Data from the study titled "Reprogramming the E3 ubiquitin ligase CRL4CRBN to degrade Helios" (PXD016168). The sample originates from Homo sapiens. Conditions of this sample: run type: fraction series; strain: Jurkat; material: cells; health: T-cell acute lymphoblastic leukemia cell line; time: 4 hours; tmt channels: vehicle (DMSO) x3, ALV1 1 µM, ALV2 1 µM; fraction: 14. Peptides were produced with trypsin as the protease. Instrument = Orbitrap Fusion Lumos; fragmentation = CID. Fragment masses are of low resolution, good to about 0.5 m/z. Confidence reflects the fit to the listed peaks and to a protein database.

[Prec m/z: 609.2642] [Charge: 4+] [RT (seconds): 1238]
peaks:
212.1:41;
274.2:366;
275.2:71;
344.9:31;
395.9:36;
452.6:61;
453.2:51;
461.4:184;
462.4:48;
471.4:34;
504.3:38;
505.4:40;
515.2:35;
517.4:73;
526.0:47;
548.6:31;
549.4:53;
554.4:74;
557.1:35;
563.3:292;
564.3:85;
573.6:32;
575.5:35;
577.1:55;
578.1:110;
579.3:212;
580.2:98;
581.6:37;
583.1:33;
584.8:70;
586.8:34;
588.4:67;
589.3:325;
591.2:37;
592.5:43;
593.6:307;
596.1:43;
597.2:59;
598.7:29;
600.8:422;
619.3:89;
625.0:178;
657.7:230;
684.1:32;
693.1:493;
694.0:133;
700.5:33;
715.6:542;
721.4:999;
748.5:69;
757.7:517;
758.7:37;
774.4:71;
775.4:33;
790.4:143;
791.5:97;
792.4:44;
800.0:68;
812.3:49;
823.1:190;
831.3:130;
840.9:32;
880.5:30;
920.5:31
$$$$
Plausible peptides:
- [TMT6plex]-M[Oxidation]SDPNMEANSHYGHNDDVR - fair, 80%
- [TMT6plex]-MSDPNM[Oxidation]EANSHYGHNDDVR - speculative, 15%
Same sequence; the site is what is uncertain.
From protein: Platelet endothelial cell adhesion molecule (PECAM1, P16284)
Location: 652-670
Organism: Homo sapiens
Observed mass: 2433.028 Da
Peak labels, taking the likeliest candidate: 274.2 y2; 504.3 y4; 693.1 y12^2+; 757.7 y13^2+; 823.1 y14^2+; 619.3 y16^3+; 579.3 b3; 790.4 b5; 461.4 b6^2+; 831.3 b13-18^2+; 657.7 y11^2+ or y17^3+; 721.4 b17^3+ or b11-18^2+; 580.2 b3 iso1